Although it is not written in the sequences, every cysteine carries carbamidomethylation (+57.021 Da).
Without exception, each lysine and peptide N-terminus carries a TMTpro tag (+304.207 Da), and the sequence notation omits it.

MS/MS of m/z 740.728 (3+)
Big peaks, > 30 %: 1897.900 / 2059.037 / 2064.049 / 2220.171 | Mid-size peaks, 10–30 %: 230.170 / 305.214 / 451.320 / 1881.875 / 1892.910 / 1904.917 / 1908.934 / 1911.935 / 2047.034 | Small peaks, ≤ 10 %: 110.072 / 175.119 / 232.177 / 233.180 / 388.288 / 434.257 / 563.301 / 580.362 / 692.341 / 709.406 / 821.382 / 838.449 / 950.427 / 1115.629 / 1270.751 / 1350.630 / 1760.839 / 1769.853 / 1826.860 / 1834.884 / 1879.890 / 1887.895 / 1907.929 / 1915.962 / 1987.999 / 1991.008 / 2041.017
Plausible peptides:
#1 EEEEEKEEEK (90%)
PTMs: only the fixed ones
Elemental formula: C76[13C]21H157N15[15N]6O36
Monoisotopic mass: 2219.1627 Da
Backbone bonds with an ion: 9 of 9
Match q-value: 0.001
Source protein: Calnexin (CANX, P27824)
Location: 526-535
Neutral mass: 2219.162 Da
Order taken from the database: none
Peak assignments: 305.214 is cleaved tag, 434.257 is b1, 451.320 is y1, 563.301 is b2, 580.362 is y2, 692.341 is b3, 709.406 is y3, 821.382 is b4, 838.449 is y4, 950.427 is b5, 1270.751 is y5, 1769.853 is b9, 2220.171 is precursor

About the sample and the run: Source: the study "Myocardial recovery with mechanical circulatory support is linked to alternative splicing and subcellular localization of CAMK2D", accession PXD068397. Material from Homo sapiens was analysed. The proteins had been digested by trypsin. Instrument used: Q Exactive HF-X. Fragment m/z values are singly charged equivalents where a charge could be assigned, and as recorded otherwise.